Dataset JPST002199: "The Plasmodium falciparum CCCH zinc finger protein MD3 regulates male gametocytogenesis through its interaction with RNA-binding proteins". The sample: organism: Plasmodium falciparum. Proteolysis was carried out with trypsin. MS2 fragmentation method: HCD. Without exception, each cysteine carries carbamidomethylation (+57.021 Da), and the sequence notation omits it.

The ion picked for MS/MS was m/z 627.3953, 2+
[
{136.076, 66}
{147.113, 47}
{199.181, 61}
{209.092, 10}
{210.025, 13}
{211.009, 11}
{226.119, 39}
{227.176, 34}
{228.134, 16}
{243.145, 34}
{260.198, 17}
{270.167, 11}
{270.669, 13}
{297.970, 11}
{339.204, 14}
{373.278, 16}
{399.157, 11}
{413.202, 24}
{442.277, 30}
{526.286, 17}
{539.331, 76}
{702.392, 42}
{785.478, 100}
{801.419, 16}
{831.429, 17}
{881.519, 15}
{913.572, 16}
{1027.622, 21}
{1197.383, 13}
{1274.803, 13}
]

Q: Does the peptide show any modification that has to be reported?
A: No, none.

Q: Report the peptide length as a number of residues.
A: Residues: 11.

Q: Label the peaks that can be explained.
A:
y1 147.113
a2 199.181
b2 227.176
y2 260.198
y3 373.278
internal PSLD 413.202
internal PSLDL 526.286
y7 785.478
b8 881.519
y8 913.572
y9 1027.622

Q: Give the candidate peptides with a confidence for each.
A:
1. LLNKPSLDLLK (very strong)
Probably co-isolated: KPM(ox)VVETFTEYPPLGR (3+), giving y4 442.277, y5 539.331, y6 702.392, b7 801.419